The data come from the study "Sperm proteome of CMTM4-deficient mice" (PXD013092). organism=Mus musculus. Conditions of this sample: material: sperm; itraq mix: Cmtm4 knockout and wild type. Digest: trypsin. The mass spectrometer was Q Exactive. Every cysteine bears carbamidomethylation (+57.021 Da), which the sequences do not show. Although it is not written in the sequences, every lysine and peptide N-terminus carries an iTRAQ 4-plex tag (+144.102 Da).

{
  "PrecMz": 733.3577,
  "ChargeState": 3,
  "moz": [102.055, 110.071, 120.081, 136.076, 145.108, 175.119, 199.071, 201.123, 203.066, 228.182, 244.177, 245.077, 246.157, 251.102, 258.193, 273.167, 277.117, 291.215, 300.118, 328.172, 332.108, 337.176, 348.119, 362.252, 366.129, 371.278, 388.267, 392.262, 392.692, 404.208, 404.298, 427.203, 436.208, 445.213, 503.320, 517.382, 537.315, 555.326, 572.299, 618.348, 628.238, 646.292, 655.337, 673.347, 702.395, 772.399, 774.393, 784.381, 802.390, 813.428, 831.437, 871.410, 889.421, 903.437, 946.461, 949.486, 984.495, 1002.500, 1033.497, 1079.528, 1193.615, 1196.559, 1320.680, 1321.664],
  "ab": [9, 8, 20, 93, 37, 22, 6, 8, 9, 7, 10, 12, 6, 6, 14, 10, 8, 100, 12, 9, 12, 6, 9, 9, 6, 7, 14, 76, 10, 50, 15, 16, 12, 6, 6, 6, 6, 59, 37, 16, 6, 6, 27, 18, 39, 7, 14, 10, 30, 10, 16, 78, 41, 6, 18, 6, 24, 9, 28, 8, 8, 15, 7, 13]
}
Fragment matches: [(291.22, "y1+"), (392.26, "y2+"), (555.33, "y3+"), (702.40, "y4+"), (831.44, "y5+"), (946.46, "y6+"), (1033.50, "y7+"), (1196.56, "y8+"), (244.18, "b1+"), (404.21, "b2+"), (572.30, "b4+"), (673.35, "b5+"), (802.39, "b6+"), (889.42, "b7+"), (1002.50, "b8+"), (537.32, "y3-H2O+"), (813.43, "y5-H2O+"), (784.38, "b6-H2O+"), (871.41, "b7-H2O+"), (984.50, "b8-H2O+"), (774.39, "a6+"), (201.12, "int SI"), (203.07, "int SD"), (245.08, "int DE"), (251.10, "int YS"), (277.12, "int EF"), (332.11, "int SDE"), (348.12, "int YSD-H2O"), (366.13, "int YSD"), (102.06, "Imm-E"), (120.08, "Imm-F"), (136.08, "Imm-Y"), (145.11, "tag ion")]
Peptide: VCPATESIYSDEFYTK 0.99
Formula: C93[13C]6H148N20[15N]2O32S
Cleavages seen: 14 of 15
Protein: Ubiquitin-like modifier-activating enzyme 6 (Uba6, Q8C7R4)
Protein's organism: Mus musculus
Order taken from the database: P3-A4